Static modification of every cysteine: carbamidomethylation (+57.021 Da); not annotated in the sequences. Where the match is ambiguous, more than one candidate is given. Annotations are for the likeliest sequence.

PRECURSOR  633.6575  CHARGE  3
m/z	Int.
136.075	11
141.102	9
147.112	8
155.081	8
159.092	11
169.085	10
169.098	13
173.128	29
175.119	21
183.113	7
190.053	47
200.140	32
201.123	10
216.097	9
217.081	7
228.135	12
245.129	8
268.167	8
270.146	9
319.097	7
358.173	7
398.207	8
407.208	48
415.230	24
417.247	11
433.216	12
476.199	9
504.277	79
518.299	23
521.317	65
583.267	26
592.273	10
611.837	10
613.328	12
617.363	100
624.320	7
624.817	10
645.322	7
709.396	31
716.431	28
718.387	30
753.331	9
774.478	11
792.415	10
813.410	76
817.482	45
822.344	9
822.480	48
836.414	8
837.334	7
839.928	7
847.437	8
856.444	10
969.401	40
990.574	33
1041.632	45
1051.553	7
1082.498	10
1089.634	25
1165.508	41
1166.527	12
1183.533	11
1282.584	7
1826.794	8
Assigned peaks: 147.112 y1 +K | 417.247 y4 +AQA | 504.277 y5 +S | 617.363 y6 +L | 716.431 y7 +V | 817.482 y8 +T | 245.129 b2 +FP | 753.331 b6 | 969.401 b8 +SE | 1082.498 b9 +I | 1183.533 b10 +T | 200.140 y2-H2O | 201.123 y2-NH3 | 822.344 b7-H2O | 358.173 int. SAQA | 136.075 imm(Y)
Proposed sequence: FPYPTM[+15.9949]SEITVLSAQAK
Match confidence: confident, 99%
Other possibilities: none
Chemical formula: C86H135N19O27S
Monoisotopic mass: 1897.9496 Da
Cleavages seen: 9 of 16
Protein: Zinc fingers and homeoboxes protein 1 (ZHX1, Q9UKY1)
Protein positions: 306-322
Organism: Homo sapiens

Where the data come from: Biological source: Homo sapiens. The proteins were cleaved with trypsin. Note that fragmentation was by HCD.